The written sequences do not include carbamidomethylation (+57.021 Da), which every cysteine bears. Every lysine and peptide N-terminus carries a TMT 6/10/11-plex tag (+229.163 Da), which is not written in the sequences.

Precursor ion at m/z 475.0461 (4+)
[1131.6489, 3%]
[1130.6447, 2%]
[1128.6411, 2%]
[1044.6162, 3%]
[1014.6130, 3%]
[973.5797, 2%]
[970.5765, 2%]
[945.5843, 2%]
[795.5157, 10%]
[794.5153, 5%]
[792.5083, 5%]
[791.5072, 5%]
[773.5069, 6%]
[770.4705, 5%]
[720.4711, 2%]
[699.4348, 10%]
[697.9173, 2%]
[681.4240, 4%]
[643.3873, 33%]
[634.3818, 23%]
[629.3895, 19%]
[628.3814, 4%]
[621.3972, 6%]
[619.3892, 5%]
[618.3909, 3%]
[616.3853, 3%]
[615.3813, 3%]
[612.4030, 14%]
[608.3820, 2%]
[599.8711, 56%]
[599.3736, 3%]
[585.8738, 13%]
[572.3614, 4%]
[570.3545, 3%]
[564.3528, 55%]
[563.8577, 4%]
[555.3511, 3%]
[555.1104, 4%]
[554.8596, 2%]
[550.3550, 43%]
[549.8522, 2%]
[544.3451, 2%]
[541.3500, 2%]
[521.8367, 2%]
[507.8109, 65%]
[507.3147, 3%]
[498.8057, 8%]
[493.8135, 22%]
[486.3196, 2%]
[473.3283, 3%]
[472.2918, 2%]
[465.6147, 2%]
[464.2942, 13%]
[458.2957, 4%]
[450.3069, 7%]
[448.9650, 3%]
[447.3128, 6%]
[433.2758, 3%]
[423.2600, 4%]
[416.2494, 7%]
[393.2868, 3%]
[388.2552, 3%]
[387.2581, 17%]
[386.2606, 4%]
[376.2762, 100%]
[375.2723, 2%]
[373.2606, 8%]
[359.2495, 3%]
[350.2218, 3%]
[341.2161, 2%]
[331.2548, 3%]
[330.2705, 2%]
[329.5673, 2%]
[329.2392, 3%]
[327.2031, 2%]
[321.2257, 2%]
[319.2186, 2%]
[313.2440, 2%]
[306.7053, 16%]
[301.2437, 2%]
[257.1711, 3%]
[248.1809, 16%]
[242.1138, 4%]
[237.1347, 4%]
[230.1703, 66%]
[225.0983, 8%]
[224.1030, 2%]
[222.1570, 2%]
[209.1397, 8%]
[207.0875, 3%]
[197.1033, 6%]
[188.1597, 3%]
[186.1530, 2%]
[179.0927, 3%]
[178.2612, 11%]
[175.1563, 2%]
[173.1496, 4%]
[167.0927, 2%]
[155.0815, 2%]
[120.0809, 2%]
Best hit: WKPGSLASHVK
Match confidence: 0.99
Also possible: -
PTMs: only the fixed ones
Calculated mass: 1896.1554 Da
Explained intensity: 64%
Bond coverage: 8 of 10
From protein: Cell division control protein 2-like (Cdk1, G3HVL1)
Protein positions: 244-254
Protein's organism: Cricetulus griseus
Residues whose order the peaks leave open: P3-G4, H9-V10
Peaks accounted for: 155.0815: internal PG, 197.1033: internal SH-28, 207.0875: internal SH-18, 209.1397: internal HV-28, 224.1030: internal PGS-18, 225.0983: internal SH, 230.1703: whole tag, 237.1347: internal HV, 242.1138: internal PGS, 306.7053: y3^2, 341.2161: y4-18^2, 350.2218: y4^2, 359.2495: y1-17, 376.2762: y1, 387.2581: b2^2, 388.2552: a1, 416.2494: b1, 433.2758: y6-18^2, 464.2942: b4^2, 498.8057: b5-18^2, 507.8109: b5^2, 555.3511: b6-18^2, 564.3528: b6^2, 599.3736: internal KPGS, 599.8711: b7^2, 612.4030: y3, 634.3818: b8-18^2, 643.3873: b8^2, 681.4240: y4-18, 699.4348: y4, 770.4705: y5, 773.5069: b2, 1014.6130: b5

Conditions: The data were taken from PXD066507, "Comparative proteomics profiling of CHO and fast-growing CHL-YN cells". Sampled organism(s): Cricetulus griseus. Sample conditions: tmt channels: CHO-K1-IgG cells, CHL-YN-IgG cells, lung tissue (triplicates); fraction: 23. Proteolytic enzyme: trypsin. The instrument was Orbitrap Fusion Lumos, and the fragmentation method was HCD.